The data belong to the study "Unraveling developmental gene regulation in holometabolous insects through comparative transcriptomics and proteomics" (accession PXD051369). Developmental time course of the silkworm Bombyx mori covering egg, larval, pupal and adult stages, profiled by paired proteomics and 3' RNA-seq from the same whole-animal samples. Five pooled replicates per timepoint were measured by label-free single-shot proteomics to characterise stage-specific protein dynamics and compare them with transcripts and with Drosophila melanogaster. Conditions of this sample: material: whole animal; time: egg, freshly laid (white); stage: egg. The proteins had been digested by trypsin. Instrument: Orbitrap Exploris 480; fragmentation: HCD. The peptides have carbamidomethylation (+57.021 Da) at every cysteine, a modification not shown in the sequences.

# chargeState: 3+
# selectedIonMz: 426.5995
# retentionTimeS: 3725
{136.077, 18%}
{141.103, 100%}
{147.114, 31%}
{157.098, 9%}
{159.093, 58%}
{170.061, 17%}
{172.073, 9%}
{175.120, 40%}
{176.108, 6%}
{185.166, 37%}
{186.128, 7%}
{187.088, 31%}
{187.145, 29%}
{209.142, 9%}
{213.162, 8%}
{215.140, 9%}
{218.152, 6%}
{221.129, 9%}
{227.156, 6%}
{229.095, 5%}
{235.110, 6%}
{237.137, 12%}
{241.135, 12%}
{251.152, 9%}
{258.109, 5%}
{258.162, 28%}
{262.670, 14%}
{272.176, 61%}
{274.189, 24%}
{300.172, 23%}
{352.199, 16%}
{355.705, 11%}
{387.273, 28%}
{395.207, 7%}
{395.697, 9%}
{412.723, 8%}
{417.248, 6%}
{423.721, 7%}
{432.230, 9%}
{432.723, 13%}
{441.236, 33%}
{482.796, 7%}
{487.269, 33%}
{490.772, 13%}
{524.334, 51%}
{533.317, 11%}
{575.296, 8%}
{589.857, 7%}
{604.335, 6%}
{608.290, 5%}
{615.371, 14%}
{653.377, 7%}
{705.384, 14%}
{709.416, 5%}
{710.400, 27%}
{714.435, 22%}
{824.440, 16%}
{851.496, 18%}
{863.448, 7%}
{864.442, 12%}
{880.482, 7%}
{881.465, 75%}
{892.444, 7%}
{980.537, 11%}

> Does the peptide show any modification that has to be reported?
None.

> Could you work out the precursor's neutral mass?
Taking the proton mass 1.00728 off the m/z and then multiplying by 3 gives 1276.777 Da.

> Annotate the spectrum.
147.114 y1 +K; 487.269 y4 +PGW; 615.371 y5 +K; 714.435 y6 +V; 851.496 y7 +H; 482.796 y8^2 +I; 533.317 y9^2 +T; 589.857 y10^2 +L; 213.162 b2 +VL; 185.166 a2; 352.199 int(TIH); 159.093 imm(W)

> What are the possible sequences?
VLTIHVKPGWK 99%
Apparently also in the isolation window: LWVGNGEHIVR/3 at m/z 427.24, with 175.120 y1; 274.189 y2; 300.172 b2; 387.273 y3; 524.334 y4; 653.377 y5; 710.400 y6; 824.440 y7; 881.465 y8; 980.537 y9